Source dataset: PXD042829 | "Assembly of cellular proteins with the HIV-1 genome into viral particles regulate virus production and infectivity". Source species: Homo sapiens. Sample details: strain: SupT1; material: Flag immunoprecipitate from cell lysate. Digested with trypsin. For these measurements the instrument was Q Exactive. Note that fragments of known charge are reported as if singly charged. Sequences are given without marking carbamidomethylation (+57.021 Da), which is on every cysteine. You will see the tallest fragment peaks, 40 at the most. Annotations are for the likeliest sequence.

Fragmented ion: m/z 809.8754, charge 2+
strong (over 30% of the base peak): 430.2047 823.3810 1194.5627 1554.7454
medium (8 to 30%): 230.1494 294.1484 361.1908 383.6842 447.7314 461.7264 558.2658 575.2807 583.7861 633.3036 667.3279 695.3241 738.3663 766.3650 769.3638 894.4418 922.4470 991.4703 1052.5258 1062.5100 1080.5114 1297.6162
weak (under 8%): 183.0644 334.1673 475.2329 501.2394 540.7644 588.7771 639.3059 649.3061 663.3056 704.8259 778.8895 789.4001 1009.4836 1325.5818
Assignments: y(2)-CH4SO at 230.1494, y(2) at 294.1484, y(3)-CH4SO at 361.1908, b(8)²⁺ at 383.6842, b(4) at 430.2047, b(10)²⁺ at 461.7264, y(4)-CH4SO at 475.2329, b(5) at 501.2394, b(12)²⁺ at 540.7644, b(6) at 558.2658, b(13)-H2O²⁺ at 588.7771, y(6)-CH4SO at 633.3036, b(14)²⁺ at 663.3056, a(7) at 667.3279, b(7) at 695.3241, a(8) at 738.3663, b(8) at 766.3650, b(9) at 823.3810, b(10) at 922.4470, b(11)-H2O at 991.4703, b(11) at 1009.4836, a(12) at 1052.5258, b(12)-H2O at 1062.5100, b(12) at 1080.5114, b(13) at 1194.5627
Rank 1: SRADAGHAGVSANMM(+15.99)K - very high
Precursor mass error: +0.7 ppm | Share of listed intensity explained: 70% | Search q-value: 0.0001 | Protein: Spindlin-1 (SPIN1, Q9Y657) | Residues: 13-28 | Taxon: Homo sapiens | Observed mass: 1617.736 Da | Order taken from the database: S1-D4, M15-K16